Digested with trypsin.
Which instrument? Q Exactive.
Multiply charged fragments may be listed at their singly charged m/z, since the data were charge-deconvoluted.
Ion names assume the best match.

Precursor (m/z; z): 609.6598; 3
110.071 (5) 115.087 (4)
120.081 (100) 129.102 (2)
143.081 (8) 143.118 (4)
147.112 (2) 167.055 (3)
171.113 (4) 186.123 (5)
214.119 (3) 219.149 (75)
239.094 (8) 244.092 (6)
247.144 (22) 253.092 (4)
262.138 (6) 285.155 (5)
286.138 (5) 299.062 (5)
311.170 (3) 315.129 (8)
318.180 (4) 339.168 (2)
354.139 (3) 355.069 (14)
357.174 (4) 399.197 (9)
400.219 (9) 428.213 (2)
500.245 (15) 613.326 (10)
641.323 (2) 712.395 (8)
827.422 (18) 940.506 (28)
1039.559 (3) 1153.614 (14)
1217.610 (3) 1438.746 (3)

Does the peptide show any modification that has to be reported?
None to report.

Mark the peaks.
110.071 -> Imm-H | 115.087 -> internal AA-CO | 120.081 -> Imm-F | 129.102 -> y1-H2O | 143.081 -> internal AA | 143.118 -> internal VA-CO | 147.112 -> y1 | 171.113 -> internal VA | 186.123 -> internal NV-CO | 214.119 -> internal NV | 219.149 -> a2 | 244.092 -> internal ADG | 247.144 -> b2 | 253.092 -> internal HD | 262.138 -> y2 | 285.155 -> internal GIN | 286.138 -> internal DGI | 315.129 -> internal AADG | 318.180 -> b3 | 354.139 -> internal THD | 357.174 -> internal VAAD | 399.197 -> y3 | 500.245 -> y4 | 613.326 -> y5 | 712.395 -> y6 | 827.422 -> y7 | 940.506 -> y8 | 1153.614 -> y10 | 1438.746 -> y13

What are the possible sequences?
FVAADGINVLDVLTHDK
P(correct): 99%

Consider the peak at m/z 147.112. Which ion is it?
The peak at m/z 147.112 is the ion y1, which here means the last residue (K), charge 1+.

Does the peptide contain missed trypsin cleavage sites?
There are none.

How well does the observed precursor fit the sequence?
Error +0.1 ppm vs. calculated m/z 609.6597.

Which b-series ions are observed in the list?
b2 and b3.